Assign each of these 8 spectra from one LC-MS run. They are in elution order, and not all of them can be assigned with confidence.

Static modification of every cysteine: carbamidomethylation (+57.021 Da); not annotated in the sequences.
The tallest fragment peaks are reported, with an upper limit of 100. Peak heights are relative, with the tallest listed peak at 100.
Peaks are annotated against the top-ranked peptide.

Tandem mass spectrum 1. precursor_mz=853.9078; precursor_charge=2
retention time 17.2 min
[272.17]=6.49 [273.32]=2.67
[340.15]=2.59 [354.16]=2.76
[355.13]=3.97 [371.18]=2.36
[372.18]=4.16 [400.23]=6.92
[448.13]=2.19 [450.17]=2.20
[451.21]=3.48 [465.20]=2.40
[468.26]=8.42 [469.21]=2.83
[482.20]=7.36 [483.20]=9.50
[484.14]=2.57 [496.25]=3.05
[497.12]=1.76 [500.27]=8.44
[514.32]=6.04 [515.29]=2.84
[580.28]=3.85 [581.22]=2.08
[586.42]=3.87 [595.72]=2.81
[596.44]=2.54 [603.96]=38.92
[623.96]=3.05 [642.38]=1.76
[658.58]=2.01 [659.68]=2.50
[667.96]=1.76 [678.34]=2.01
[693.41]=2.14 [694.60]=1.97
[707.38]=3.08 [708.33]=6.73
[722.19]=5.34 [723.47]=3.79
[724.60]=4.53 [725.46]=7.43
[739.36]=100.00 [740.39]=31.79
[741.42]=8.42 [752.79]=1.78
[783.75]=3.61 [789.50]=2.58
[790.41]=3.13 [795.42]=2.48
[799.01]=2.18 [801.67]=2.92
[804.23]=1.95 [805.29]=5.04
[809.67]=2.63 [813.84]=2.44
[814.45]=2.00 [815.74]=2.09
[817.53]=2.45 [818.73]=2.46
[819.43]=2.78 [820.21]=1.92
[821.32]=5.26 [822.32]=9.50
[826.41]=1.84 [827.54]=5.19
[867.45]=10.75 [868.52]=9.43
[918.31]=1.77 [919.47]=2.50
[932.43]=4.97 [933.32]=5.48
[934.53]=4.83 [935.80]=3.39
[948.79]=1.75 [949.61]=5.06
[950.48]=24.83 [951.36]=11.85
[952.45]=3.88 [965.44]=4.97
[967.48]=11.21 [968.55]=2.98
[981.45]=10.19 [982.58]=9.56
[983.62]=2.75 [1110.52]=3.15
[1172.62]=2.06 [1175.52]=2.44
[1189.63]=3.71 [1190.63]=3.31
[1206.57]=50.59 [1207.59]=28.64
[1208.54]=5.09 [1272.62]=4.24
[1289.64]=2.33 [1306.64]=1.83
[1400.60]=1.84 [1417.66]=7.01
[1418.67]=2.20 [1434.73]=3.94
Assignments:
272.17 → y2
354.16 → b3-H2O
355.13 → b3-NH3
372.18 → b3
400.23 → y3
482.20 → b4-H2O
483.20 → b4-NH3
484.14 → b4-NH3 M+1
496.25 → y4-H2O
500.27 → b4
514.32 → y4
580.28 → b5-NH3
603.96 → y10(2+)
642.38 → y5
707.38 → b6-H2O
708.33 → b6-NH3
739.36 → y6
740.39 → y6 M+1
821.32 → b7-H2O
822.32 → b7-NH3
867.45 → y7
950.48 → b8-NH3
951.36 → b8-NH3 M+1
967.48 → b8
968.55 → b8 M+1
981.45 → y8
1175.52 → b10-NH3
1189.63 → y10-NH3
1190.63 → y10-NH3 M+1
1206.57 → y10
1207.59 → y10 M+1
1289.64 → b11-NH3
1306.64 → b11
1417.66 → b12-NH3
1418.67 → b12-NH3 M+1
1434.73 → b12
Leading candidate: QENQPQNQPQNQPR with an M+1 precursor [high]
Cleavages seen: 9 of 13
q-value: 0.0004

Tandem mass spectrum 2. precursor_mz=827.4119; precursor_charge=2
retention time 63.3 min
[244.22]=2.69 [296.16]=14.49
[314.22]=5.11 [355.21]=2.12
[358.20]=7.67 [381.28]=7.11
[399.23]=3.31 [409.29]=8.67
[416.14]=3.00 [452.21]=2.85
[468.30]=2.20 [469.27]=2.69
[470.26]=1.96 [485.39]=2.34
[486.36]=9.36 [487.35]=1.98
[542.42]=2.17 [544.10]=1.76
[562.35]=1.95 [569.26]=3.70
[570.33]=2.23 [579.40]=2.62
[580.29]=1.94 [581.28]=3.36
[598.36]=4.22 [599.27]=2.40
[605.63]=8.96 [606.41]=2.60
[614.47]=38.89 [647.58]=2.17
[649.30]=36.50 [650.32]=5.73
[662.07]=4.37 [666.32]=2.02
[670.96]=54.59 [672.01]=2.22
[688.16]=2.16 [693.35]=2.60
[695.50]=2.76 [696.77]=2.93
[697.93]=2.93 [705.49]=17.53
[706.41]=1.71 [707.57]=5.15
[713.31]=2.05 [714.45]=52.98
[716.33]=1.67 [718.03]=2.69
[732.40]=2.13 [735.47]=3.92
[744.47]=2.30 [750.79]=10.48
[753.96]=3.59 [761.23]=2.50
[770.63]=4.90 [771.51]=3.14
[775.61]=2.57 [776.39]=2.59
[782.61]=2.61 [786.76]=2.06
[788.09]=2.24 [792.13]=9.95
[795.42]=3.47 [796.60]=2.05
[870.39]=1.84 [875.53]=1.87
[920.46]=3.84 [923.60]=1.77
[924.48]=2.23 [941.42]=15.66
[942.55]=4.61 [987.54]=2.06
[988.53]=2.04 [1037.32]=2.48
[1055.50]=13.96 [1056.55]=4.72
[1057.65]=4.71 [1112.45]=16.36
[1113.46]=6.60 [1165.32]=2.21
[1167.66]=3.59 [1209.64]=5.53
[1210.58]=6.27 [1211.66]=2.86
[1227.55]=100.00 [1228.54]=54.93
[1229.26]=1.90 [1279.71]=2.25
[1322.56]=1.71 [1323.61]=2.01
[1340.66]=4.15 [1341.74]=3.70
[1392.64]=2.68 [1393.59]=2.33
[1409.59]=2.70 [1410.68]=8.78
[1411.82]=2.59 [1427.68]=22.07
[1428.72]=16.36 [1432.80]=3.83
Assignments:
244.22 → y2
296.16 → b3-H2O
314.22 → b3
358.20 → y3
399.23 → a4
409.29 → b4-H2O
468.30 → y4-H2O
469.27 → y4-NH3
486.36 → y4
487.35 → y4 M+1
542.42 → b5
581.28 → b6-H2O
614.47 → y10(2+)
649.30 → y5
650.32 → y5 M+1
670.96 → y11(2+)
705.49 → y12-H2O(2+)
713.31 → b7
714.45 → y12(2+)
795.42 → y6-NH3
796.60 → y6-NH3 M+1
924.48 → y7-NH3
941.42 → y7
942.55 → y7 M+1
987.54 → b9-H2O
1055.50 → y8
1056.55 → y8 M+1
1112.45 → y9
1113.46 → y9 M+1
1210.58 → y10-NH3
1211.66 → y10-NH3 M+1
1227.55 → y10
1228.54 → y10 M+1
1323.61 → y11-NH3
1340.66 → y11
1341.74 → y11 M+1
1392.64 → b12-H2O
1409.59 → y12-H2O
1410.68 → b12
1411.82 → b12 M+1
1427.68 → y12
1428.72 → y12 M+1
Leading candidate: LISIN[Deamidated]GNEYYQNPK [fairly high]
Precursor error: +2.8 ppm
Cleavages seen: 10 of 13
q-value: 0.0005

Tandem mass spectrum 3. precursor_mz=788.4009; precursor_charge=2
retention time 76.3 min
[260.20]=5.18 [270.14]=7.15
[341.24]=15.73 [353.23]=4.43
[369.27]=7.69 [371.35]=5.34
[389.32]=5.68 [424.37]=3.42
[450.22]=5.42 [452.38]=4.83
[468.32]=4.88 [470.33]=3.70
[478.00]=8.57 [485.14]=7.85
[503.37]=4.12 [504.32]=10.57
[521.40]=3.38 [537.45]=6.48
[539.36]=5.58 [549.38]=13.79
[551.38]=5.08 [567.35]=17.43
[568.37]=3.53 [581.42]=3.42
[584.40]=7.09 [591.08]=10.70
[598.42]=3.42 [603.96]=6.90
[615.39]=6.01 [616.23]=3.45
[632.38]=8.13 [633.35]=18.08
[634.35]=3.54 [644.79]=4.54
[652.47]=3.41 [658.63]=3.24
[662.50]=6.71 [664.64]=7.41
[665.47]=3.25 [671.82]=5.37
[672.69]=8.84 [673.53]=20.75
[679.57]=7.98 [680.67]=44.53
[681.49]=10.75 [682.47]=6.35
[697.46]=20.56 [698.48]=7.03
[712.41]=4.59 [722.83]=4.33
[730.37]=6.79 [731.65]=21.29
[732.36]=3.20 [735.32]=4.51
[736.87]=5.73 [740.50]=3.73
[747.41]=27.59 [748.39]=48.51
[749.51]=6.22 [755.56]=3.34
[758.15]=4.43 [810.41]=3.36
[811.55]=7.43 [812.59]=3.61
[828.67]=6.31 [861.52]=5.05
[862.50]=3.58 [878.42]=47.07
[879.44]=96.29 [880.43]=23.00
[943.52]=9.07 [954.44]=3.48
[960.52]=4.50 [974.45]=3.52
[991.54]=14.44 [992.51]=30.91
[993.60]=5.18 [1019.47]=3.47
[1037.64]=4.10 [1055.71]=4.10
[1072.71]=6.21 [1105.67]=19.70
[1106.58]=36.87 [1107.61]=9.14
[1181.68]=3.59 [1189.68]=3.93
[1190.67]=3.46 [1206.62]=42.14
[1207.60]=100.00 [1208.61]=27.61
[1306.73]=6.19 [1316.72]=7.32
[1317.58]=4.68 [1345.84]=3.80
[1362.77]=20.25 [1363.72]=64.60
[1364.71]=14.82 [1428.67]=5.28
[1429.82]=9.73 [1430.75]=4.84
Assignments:
260.20 → y2
270.14 → b3
341.24 → a4
369.27 → b4
371.35 → y3-H2O
389.32 → y3
452.38 → b5-H2O
470.33 → b5
504.32 → y4
567.35 → b6-NH3
568.37 → b6-NH3 M+1
584.40 → b6
615.39 → y5-H2O
633.35 → y5
634.35 → y5 M+1
673.53 → y12-H2O(2+)
697.46 → b7
698.48 → b7 M+1
730.37 → y6-H2O
748.39 → y6
749.51 → y6 M+1
810.41 → b8-H2O
811.55 → b8-NH3
812.59 → b8-NH3 M+1
879.44 → y7
880.43 → y7 M+1
943.52 → b9
974.45 → y8-H2O
992.51 → y8
993.60 → y8 M+1
1072.71 → b10
1106.58 → y9
1107.61 → y9 M+1
1189.68 → y10-H2O
1190.67 → y10-H2O M+1
1207.60 → y10
1208.61 → y10 M+1
1306.73 → y11
1316.72 → b12
1317.58 → b12 M+1
1363.72 → y12
1364.71 → y12 M+1
1429.82 → b13
1430.75 → b13 M+1
Leading candidate: IVGVTNLMDEN[Deamidated]EIK [high]
Precursor error: +0.7 ppm
Cleavages seen: 12 of 13
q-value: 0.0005

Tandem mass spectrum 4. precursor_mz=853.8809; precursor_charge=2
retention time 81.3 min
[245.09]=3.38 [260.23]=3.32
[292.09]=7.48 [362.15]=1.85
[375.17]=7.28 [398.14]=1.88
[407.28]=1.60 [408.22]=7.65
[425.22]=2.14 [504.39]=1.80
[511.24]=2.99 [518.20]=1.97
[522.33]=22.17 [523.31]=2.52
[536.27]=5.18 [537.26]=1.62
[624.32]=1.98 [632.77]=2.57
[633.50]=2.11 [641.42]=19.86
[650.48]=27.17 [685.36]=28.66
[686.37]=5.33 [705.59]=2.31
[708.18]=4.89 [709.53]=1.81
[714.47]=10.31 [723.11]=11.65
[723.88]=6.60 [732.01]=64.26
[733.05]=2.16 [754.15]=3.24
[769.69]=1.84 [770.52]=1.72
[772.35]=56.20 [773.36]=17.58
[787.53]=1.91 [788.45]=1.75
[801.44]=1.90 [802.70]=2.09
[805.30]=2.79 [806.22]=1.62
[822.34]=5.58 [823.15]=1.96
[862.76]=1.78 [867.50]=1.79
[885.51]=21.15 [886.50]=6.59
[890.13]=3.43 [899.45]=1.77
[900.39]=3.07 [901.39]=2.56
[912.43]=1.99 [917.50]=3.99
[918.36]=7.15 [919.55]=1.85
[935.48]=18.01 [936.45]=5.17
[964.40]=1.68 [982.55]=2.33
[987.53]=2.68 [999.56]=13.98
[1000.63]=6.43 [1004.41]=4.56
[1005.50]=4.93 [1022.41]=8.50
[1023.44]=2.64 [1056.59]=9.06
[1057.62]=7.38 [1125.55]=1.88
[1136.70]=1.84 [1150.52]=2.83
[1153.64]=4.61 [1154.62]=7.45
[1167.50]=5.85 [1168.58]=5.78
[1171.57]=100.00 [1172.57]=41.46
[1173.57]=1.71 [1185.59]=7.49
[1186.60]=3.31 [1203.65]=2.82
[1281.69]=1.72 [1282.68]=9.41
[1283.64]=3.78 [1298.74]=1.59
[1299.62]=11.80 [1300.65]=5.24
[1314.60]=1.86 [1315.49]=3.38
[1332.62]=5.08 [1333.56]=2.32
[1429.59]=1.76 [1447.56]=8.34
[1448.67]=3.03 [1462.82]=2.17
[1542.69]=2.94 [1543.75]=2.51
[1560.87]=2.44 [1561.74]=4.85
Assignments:
245.09 → b2
260.23 → y2
375.17 → y3
408.22 → b3
522.33 → y4
523.31 → y4 M+1
536.27 → b4
537.26 → b4 M+1
641.42 → y11-H2O(2+)
650.48 → y11(2+)
685.36 → y5
686.37 → y5 M+1
708.18 → b6
723.11 → y12-H2O(2+)
732.01 → y12(2+)
772.35 → y6
773.36 → y6 M+1
805.30 → b7-NH3
806.22 → b7-NH3 M+1
822.34 → b7
823.15 → b7 M+1
885.51 → y7
886.50 → y7 M+1
917.50 → b8-H2O
918.36 → b8-NH3
919.55 → b8-NH3 M+1
935.48 → b8
936.45 → b8 M+1
982.55 → y8-NH3
999.56 → y8
1000.63 → y8 M+1
1004.41 → b9-H2O
1005.50 → b9-NH3
1022.41 → b9
1023.44 → b9 M+1
1056.59 → y9
1057.62 → y9 M+1
1153.64 → y10-H2O
1154.62 → y10-NH3
1167.50 → b10-H2O
1171.57 → y10
1172.57 → y10 M+1
1185.59 → b10
1186.60 → b10 M+1
1282.68 → y11-NH3
1283.64 → y11-NH3 M+1
1299.62 → y11
1300.65 → y11 M+1
1315.49 → b11-NH3
1332.62 → b11
1333.56 → b11 M+1
1429.59 → b12-H2O
1447.56 → b12
1448.67 → b12 M+1
1462.82 → y12
1542.69 → b13-H2O
Leading candidate: DEYQN[Deamidated]GNLSYFDLK [fairly high]
Precursor error: +0.1 ppm
Cleavages seen: 11 of 13
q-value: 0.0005

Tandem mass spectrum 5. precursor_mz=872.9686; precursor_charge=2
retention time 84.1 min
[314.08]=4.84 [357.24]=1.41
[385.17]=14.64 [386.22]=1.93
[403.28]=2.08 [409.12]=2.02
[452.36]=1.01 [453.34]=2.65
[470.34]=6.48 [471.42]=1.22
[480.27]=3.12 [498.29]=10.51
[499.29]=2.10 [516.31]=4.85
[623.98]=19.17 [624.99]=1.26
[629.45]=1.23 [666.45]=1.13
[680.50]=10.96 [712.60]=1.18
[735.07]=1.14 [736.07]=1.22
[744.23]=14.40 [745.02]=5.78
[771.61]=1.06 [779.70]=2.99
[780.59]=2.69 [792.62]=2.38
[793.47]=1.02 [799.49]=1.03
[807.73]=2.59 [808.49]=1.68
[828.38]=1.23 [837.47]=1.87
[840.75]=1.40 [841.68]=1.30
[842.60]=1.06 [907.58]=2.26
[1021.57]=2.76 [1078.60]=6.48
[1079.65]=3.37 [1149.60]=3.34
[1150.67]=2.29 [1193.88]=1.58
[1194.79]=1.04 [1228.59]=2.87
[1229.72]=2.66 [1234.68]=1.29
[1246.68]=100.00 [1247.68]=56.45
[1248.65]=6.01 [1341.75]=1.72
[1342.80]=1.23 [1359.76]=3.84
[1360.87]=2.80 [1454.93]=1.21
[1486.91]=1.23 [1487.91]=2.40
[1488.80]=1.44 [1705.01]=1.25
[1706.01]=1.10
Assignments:
385.17 → b4
403.28 → y3
470.34 → a5
480.27 → b5-H2O
498.29 → b5
516.31 → y4
623.98 → y11(2+)
629.45 → y5
680.50 → y12(2+)
792.62 → y6
793.47 → y6 M+1
837.47 → b9
907.58 → y7
1021.57 → y8
1078.60 → y9
1079.65 → y9 M+1
1149.60 → y10
1150.67 → y10 M+1
1228.59 → b12
1246.68 → y11
1247.68 → y11 M+1
1359.76 → y12
1360.87 → y12 M+1
Leading candidate: AIAEIPAGNDYIILDR with an M+1 precursor [high]
Cleavages seen: 10 of 15
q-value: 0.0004

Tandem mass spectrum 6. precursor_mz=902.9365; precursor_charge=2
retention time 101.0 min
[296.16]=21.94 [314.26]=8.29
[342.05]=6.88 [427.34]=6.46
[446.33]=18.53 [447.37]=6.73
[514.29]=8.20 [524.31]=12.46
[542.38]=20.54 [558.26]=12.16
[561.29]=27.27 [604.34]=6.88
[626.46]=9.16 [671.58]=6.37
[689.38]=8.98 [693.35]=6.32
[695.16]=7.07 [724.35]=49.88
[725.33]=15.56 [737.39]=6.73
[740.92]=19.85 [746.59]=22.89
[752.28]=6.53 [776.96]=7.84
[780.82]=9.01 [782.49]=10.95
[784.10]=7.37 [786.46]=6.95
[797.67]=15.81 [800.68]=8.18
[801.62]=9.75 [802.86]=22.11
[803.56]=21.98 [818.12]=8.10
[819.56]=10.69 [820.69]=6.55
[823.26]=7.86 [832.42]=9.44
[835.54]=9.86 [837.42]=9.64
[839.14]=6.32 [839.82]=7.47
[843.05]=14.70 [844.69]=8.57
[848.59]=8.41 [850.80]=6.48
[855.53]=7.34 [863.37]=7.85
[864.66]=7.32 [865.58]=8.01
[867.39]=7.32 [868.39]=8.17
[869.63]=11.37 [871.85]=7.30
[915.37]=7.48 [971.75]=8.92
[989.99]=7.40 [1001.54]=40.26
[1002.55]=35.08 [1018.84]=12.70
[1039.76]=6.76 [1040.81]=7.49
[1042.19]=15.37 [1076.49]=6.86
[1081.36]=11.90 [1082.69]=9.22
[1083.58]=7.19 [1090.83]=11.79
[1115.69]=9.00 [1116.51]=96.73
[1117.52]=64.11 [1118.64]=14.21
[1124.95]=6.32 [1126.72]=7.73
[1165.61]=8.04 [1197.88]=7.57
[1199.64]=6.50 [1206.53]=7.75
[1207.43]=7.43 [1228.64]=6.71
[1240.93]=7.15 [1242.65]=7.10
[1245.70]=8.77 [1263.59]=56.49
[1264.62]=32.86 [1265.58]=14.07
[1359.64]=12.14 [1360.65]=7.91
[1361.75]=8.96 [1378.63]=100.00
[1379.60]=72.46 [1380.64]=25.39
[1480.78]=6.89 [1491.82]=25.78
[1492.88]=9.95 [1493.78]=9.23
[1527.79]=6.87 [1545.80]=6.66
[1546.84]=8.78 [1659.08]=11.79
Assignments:
296.16 → b3-H2O
314.26 → b3
427.34 → b4
446.33 → y4
447.37 → y4 M+1
514.29 → a5
524.31 → b5-H2O
542.38 → b5
561.29 → y5
671.58 → b6-H2O
689.38 → b6
724.35 → y6
725.33 → y6 M+1
737.39 → y12-H2O(2+)
746.59 → y12(2+)
786.46 → b7-NH3
802.86 → y13(2+)
803.56 → b7
1116.51 → y9
1117.52 → y9 M+1
1263.59 → y10
1264.62 → y10 M+1
1359.64 → b11
1378.63 → y11
1379.60 → y11 M+1
1491.82 → y12
1492.88 → y12 M+1
1527.79 → b13-H2O
1545.80 → b13
Leading candidate: LSLLDFNN[Deamidated]YYDGEIK [medium]; LSLLDFN[Deamidated]NYYDGEIK [very low]
The peaks do not settle the modification site.

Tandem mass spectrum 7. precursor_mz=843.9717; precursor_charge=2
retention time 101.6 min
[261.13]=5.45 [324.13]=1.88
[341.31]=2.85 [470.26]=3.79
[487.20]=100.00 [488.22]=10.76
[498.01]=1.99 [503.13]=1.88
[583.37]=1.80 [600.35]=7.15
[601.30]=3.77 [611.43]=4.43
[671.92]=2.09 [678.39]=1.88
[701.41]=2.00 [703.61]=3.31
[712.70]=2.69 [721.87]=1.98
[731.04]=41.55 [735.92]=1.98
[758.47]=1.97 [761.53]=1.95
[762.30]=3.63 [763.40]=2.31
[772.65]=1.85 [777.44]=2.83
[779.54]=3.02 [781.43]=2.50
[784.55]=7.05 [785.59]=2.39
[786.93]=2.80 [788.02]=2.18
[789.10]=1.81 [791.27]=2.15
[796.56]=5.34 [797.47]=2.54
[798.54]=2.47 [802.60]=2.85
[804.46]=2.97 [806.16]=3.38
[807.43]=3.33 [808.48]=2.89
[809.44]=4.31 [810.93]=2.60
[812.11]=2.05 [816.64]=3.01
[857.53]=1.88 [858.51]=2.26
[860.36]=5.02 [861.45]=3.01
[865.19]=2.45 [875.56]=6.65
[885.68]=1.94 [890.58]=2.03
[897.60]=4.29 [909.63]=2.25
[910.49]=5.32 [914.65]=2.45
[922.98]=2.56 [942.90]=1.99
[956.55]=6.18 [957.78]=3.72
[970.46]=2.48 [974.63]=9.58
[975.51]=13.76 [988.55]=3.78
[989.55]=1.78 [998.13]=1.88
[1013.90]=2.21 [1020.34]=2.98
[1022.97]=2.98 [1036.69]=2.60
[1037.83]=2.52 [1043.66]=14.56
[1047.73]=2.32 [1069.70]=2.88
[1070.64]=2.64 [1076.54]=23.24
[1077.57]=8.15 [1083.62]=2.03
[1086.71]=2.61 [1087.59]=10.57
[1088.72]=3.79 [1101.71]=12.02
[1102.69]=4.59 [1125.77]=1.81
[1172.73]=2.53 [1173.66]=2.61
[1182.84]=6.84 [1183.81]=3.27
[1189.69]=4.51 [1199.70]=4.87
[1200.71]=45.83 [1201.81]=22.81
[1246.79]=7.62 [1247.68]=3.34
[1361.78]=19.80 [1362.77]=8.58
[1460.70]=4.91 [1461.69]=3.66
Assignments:
261.13 → y2
487.20 → y4
488.22 → y4 M+1
600.35 → y5
601.30 → y5 M+1
611.43 → b6
731.04 → y13(2+)
809.44 → b8-H2O
956.55 → b9-H2O
974.63 → b9
975.51 → y8
1076.54 → y9
1077.57 → y9 M+1
1087.59 → b10
1088.72 → b10 M+1
1189.69 → y10
1200.71 → b11
1201.81 → b11 M+1
1361.78 → y12
1362.77 → y12 M+1
1460.70 → y13
1461.69 → y13 M+1
Leading candidate: ILVN[Deamidated]GITDFLIPENK [high]
Precursor error: +2.9 ppm
Cleavages seen: 9 of 14
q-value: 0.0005

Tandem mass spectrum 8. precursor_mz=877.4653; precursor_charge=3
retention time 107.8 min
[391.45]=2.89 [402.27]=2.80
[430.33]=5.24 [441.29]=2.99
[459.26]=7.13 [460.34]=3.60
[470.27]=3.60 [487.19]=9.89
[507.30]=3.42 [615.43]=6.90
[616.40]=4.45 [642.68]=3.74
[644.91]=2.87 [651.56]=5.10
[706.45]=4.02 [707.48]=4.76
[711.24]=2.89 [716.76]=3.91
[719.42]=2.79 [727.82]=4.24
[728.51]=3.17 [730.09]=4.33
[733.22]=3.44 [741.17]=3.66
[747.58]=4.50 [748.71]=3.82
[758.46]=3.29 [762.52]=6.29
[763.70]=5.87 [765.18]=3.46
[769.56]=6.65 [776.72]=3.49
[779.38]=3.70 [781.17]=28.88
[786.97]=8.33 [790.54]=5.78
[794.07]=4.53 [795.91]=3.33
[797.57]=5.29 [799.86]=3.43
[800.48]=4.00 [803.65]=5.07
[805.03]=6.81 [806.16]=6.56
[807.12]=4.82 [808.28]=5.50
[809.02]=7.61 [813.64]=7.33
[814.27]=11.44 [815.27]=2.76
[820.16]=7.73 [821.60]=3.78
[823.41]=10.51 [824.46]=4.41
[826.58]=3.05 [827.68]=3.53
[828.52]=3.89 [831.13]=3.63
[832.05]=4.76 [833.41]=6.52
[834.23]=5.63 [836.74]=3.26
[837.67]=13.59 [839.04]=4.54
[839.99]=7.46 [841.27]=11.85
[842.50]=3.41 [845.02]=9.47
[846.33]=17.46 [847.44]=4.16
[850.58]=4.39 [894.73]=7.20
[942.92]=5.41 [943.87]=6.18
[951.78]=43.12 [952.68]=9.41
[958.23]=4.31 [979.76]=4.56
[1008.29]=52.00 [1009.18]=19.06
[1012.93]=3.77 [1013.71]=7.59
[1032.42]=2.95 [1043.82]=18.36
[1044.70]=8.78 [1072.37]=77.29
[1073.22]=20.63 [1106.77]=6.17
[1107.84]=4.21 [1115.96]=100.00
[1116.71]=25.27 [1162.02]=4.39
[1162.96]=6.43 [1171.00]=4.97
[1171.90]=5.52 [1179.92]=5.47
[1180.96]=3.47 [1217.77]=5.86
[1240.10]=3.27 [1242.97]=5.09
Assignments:
430.33 → y4
487.19 → b5
728.51 → b8
786.97 → y22(3+)
837.67 → y15(2+)
951.78 → y17(2+)
1008.29 → y18(2+)
1043.82 → y19(2+)
1072.37 → y20(2+)
1115.96 → y21(2+)
Leading candidate: GDVQSGALNNFDTAFLSHIIVSPVK with an M+1 precursor [medium]; GDVQSGALNN[Deamidated]FDTAFLSHIIVSPVK [very low]
The 1 Da shift has two readings: isotope or deamidation.

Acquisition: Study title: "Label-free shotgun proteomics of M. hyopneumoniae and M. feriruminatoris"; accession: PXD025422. Species in the dataset: Mesomycoplasma hyopneumoniae 232 and Mycoplasma feriruminatoris. Whole-proteome label-free shotgun comparison of a slow-growing mycoplasma (M. hyopneumoniae) and a fast-growing one (M. feriruminatoris) to study proteome features linked to growth rate. Cells of each species were grown in their own medium, lysed with urea or SDS buffer, with two biological replicates per condition and species. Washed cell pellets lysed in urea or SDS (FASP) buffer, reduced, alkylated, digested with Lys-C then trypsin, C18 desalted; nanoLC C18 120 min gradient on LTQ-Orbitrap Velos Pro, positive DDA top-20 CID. Recorded for this sample: strain: 232; material: cells; medium: Hayflick medium without glucose with 0.5% sodium pyruvate; time: 48 h growth. The digestion used trypsin. How were the spectra acquired? On LTQ Orbitrap Velos, using CID. MS2 resolution: low (0.5 m/z tolerance).